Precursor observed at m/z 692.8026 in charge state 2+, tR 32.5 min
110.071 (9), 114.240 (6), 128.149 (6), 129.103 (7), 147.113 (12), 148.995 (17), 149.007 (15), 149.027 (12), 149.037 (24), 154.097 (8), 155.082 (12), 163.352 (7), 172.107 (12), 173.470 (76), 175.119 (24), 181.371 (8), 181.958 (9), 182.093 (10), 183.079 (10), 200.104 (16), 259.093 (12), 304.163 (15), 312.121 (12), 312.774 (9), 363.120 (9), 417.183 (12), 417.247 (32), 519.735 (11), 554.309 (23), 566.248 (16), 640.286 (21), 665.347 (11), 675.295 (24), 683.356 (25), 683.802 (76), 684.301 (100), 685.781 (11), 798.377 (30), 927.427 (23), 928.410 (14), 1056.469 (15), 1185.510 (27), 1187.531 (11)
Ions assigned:
y1	175.119
y2	304.163
y3	417.247
y4	554.309
y5	683.356
y6	798.377
y7	927.427
y8	1056.469
y9	1185.510
b2	200.104
y5-H2O	665.347
y8-H2O^2	519.735
b2-H2O	182.093
b2-NH3	183.079
b3-NH3	312.121
a2	172.107
prec-H2O^2	683.802
prec-NH3^2	684.301
int. EE	259.093
imm H	110.071
Interpretation: QAEEEDEHLER
Chance of being right: 99%
Elemental formula: C55H85N17O25
Explained intensity: 59%
Backbone bonds with an ion: 9 of 10
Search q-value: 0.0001
Source protein: EH domain-binding protein 1 (EHBP1, Q8NDI1)
Stretches of unproven order: Q1-A2

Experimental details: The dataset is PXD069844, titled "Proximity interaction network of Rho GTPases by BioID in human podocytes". The sample comes from Homo sapiens. Experimental condition: material: immortalized podocytes, streptavidin pulldown; treatment: BioID bait Rac1; genotype: nucleotide-free mutant. The proteins were cleaved with trypsin. Instrument = Orbitrap Fusion.